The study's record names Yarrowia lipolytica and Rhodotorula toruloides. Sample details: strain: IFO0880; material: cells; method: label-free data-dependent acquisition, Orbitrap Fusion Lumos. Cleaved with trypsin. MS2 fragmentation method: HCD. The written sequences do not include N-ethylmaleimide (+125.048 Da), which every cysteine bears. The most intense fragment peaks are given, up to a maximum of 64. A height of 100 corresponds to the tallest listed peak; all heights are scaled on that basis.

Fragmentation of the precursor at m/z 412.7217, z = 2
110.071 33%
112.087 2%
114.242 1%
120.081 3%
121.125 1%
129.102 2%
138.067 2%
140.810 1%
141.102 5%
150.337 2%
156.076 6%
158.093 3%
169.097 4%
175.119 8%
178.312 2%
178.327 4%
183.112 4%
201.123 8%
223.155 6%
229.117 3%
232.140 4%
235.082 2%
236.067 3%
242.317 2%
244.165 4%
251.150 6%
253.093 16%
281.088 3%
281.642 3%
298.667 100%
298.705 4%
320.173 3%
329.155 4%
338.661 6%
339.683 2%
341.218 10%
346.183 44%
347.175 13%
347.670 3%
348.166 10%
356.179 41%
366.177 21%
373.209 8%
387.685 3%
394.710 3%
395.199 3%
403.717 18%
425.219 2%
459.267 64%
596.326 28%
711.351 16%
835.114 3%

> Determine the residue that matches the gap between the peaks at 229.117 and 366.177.
The match is histidine (H): gap 137.060, residue mass 137.059.

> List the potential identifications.
LDHINGR (high, 99%)

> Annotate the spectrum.
298.667 (y5 2+), 459.267 (y4), 346.183 (y3), 356.179 (y6 2+), 110.071 (immonium H), 596.326 (y5), 366.177 (b3), 403.717 (precursor-H2O 2+), 253.093 (int(DH)), 711.351 (y6), 347.175 (y6-H2O 2+), 348.166 (b3-H2O), 175.119 (y1), 201.123 (a2), 223.155 (int(HI-CO)), 251.150 (int(HI)), 329.155 (y3-NH3), 232.140 (y2), 229.117 (b2), 347.670 (y6-NH3 2+), 158.093 (y1-NH3), 112.087 (immonium R-NH3)

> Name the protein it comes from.
RHTO0S06e09164g1_1 (RHTO0S_06e09164g, A0A061B337, Rhodotorula toruloides), residues 118 to 124; the same sequence is also encoded elsewhere (other genes: 2).